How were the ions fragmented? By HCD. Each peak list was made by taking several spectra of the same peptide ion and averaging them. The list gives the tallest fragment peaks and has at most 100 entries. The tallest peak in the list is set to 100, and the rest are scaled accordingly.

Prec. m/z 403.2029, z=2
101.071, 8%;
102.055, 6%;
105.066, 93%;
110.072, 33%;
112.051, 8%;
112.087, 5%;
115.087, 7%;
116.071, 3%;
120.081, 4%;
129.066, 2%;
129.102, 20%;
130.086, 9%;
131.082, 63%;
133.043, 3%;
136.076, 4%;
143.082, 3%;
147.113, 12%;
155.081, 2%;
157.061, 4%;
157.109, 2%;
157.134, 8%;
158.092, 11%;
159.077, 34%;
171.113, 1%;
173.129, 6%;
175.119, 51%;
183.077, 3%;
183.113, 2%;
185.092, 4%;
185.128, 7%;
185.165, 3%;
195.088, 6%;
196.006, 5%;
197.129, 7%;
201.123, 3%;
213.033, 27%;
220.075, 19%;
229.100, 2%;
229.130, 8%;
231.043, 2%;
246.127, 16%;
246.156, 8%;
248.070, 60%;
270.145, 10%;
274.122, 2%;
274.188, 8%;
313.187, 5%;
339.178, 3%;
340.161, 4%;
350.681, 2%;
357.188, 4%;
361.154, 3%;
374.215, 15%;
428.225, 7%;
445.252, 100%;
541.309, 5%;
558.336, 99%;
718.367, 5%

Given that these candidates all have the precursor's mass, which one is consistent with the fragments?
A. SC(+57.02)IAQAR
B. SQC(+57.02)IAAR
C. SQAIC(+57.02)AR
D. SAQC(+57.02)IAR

Candidate A: SC(+57.02)IAQAR.

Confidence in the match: 99%
What each peak is: 445.252 = y4 | 558.336 = y5 | 248.070 = b2 | 175.119 = y1 | 220.075 = a2 | 246.127 = int. C(+57.02)I-CO | 374.215 = y3 | 158.092 = y1-NH3 | 101.071 = imm. Q | 157.134 = int. IA-CO | 246.156 = y2 | 229.130 = y2-NH3 | 185.128 = int. IA | 428.225 = y4-NH3 | 112.087 = imm. R-NH3 | 313.187 = int. IAQ | 541.309 = y5-NH3 | 718.367 = y6 | 357.188 = y3-NH3 | 133.043 = imm. C(cam) | 361.154 = b3 | 274.122 = int. C(+57.02)I | 157.109 = y1-H2O